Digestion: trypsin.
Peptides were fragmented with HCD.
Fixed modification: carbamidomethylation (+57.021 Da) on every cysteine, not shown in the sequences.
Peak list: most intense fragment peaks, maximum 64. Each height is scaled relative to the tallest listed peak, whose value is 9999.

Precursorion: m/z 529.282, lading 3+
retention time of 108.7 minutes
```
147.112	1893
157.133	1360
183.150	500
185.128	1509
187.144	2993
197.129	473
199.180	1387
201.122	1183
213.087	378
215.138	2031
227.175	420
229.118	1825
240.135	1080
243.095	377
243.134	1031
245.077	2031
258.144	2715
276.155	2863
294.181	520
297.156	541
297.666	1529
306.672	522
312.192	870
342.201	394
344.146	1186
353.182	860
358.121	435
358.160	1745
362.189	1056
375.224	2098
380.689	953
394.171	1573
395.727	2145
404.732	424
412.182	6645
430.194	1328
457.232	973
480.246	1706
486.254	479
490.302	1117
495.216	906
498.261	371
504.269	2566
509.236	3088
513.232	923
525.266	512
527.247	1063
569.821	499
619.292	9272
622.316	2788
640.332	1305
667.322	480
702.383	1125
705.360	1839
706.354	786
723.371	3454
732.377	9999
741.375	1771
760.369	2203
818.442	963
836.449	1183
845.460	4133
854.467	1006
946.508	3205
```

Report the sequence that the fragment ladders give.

The neutral mass of the precursor (m/z 529.282, 3+) is 1584.824 Da.

y series, C-terminal residue first, counted from water plus a proton (19.018):
y1 147.112: +128.094 = K
y2 276.155: +129.043 = E
y3 375.224: +99.069 = V
y4 504.269: +129.045 = E
y5 619.292: +115.023 = D
y6 732.377: +113.085 = L/I
y7 845.460: +113.083 = L/I
y8 946.508: +101.048 = T
From the last y ion to the intact peptide (MH+): 639.32 = residues not identified by this step

b series, reading in from the N-terminus, initial value a proton (1.007):
b 430.194: +429.187 = residues not identified by this step
b 527.247: +97.053 = P
b 640.332: +113.085 = L/I
b 741.375: +101.043 = T
b 854.467: +113.092 = L/I

That gives <429.187>PLTLLDEVEK; these steps do not settle the rest. Each L may be isoleucine.

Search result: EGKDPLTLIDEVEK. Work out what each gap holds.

429.187: EGKD, 429.186 by calculation
Calculated mass 1584.825 Da; observed 1584.824 Da.

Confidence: 0.99
Assigned peaks:
- y1, 147.112
- y2, 276.155
- y3, 375.224
- y4, 504.269
- y5, 619.292
- y6, 732.377
- y7, 845.460
- y8, 946.508
- b4, 430.194
- b5, 527.247
- b6, 640.332
- b7, 741.375
- b8, 854.467
- y2-H2O, 258.144
- y4-H2O, 486.254
- y10-H2O^2+, 569.821
- b3-H2O, 297.156
- b4-H2O, 412.182
- b5-H2O, 509.236
- b6-H2O, 622.316
- b7-H2O, 723.371
- b7-H2O^2+, 362.189
- b8-H2O, 836.449
- int(LT-CO), 187.144
- int(LT-H2O), 197.129
- int(LI-CO), 199.180
- int(ID-CO), 201.122
- int(DP), 213.087
- int(LT), 215.138
- int(LI), 227.175
- int(ID), 229.118
- int(DE), 245.077
- int(PLT-H2O), 294.181
- int(PLT), 312.192
- int(LID), 342.201
- int(DEV), 344.146
- int(IDE), 358.160
- int(IDEV), 457.232